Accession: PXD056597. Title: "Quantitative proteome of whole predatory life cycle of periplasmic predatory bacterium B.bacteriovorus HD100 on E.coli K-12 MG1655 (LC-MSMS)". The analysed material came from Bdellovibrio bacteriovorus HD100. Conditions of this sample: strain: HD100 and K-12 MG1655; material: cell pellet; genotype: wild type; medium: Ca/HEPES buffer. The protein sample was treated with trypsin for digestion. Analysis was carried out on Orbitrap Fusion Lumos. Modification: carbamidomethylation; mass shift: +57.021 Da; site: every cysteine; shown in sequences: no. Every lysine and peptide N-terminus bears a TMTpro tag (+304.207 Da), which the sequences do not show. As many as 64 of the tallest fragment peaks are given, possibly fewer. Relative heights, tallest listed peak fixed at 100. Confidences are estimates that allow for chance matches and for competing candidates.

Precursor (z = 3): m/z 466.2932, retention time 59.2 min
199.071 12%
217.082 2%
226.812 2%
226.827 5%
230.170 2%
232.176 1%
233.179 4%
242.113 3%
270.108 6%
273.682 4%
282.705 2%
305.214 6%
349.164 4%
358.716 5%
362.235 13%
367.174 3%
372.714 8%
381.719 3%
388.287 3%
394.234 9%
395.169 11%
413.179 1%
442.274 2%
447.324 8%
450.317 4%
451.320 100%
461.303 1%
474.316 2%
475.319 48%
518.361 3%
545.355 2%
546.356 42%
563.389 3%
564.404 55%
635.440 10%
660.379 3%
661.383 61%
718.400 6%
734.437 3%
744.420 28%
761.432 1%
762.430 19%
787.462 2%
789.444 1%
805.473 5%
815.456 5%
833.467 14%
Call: GLADTALK
Match confidence: almost certain, 99%
Modifications: only the fixed ones | Calculated mass: 1395.8583 Da | Backbone bonds with an ion: 7 of 7 | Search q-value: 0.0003 | Source protein: DNA-directed RNA polymerase subunit beta' (rpoC, Q6MJ10) | Protein positions: 768-775 | Precursor neutral mass: 1395.858 Da
Peak assignments: int(DT-H2O) (199.071) | int(DT) (217.082) | y2++ (282.705) | whole tag (305.214) | b1 (362.235) | a2 (447.324) | y1 (451.320) | b2 (475.319) | a3 (518.361) | b3 (546.356) | y2 (564.404) | y3 (635.440) | b4 (661.383) | a5 (734.437) | b5-H2O (744.420) | b5 (762.430) | a6 (805.473) | b6-H2O (815.456) | b6 (833.467)